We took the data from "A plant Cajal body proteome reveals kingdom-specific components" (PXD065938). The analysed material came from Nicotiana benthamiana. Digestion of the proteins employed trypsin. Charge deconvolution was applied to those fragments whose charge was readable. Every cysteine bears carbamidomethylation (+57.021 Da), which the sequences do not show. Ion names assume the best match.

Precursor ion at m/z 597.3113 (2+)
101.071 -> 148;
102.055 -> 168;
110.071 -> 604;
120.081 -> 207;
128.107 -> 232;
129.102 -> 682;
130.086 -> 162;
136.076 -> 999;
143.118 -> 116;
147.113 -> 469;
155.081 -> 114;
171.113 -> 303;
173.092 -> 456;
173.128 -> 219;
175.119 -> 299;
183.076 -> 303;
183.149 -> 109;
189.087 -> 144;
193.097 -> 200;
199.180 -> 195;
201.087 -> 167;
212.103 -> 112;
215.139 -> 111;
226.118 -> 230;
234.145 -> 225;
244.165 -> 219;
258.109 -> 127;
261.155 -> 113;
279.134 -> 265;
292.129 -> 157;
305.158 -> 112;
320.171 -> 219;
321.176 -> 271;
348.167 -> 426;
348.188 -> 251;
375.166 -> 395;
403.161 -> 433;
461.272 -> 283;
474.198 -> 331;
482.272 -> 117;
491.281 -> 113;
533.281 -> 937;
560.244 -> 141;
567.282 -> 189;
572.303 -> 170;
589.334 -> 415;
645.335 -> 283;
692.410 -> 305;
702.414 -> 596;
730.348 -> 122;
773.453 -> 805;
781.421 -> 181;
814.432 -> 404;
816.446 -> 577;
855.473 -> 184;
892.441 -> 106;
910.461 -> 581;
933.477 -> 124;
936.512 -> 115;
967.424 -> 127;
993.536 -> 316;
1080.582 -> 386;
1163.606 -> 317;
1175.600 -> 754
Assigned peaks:
y1: 147.113
y2: 261.155
y3: 348.188
y4: 461.272
y5: 589.334
y6: 702.414
y7: 773.453
y8: 936.512
y9: 993.536
b2: 201.087
b3: 258.109
y1-H2O: 129.102
y1-NH3: 130.086
y5-NH3: 572.303
b2-H2O: 183.076
b4-H2O: 403.161
b5-H2O: 474.198
a1: 102.055
a2: 173.092
internal AGY: 292.129
imm. Q: 101.071
imm. Y: 136.076
Sequence: EAGYAIQLSNK
How sure: 99%
Alternatives: nothing close
Explained intensity: 40%
Precursor neutral mass: 1192.608 Da
Order taken from the database: E1-A2